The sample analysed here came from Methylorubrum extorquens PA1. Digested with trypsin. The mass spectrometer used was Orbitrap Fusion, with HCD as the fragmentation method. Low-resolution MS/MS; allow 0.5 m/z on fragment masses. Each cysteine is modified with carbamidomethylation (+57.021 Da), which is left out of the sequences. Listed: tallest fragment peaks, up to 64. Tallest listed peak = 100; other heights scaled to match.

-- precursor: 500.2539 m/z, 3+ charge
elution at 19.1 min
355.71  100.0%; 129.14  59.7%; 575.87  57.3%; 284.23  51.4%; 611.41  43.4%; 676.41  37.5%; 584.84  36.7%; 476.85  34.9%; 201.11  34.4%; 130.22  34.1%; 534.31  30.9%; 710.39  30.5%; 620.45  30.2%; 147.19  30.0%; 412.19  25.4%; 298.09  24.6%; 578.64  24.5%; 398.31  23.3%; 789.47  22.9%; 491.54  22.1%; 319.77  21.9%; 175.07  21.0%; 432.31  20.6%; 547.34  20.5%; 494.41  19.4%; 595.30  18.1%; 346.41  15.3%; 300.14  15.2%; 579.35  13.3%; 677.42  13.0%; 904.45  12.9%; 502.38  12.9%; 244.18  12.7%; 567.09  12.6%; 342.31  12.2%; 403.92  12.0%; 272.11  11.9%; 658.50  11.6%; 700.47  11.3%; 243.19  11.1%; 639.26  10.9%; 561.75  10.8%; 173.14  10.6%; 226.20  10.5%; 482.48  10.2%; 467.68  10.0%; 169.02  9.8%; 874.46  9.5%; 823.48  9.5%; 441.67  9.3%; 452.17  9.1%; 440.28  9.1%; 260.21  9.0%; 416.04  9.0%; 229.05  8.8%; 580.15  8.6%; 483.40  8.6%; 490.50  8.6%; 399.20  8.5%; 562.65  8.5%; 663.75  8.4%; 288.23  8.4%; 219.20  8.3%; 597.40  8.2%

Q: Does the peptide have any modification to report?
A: Nope.

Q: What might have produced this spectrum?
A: ATREHDIEDTALK
How sure: very strong, 99%

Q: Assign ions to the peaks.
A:
m/z 129.14: y1-H2O
m/z 147.19: y1
m/z 173.14: b2
m/z 243.19: y2-NH3
m/z 260.21: y2
m/z 355.71: b6^2+
m/z 412.19: b7^2+
m/z 432.31: y4
m/z 440.28: b4-H2O
m/z 476.85: b8^2+ or y12^3+
m/z 494.41: p-H2O^3+
m/z 534.31: b9^2+
m/z 547.34: y5
m/z 575.87: b10-H2O^2+
m/z 584.84: b10^2+
m/z 595.30: b5
m/z 611.41: b11-H2O^2+
m/z 620.45: b11^2+
m/z 676.41: y6
m/z 677.42: y6 isotope
m/z 710.39: b6
m/z 789.47: y7
m/z 823.48: b7
m/z 904.45: y8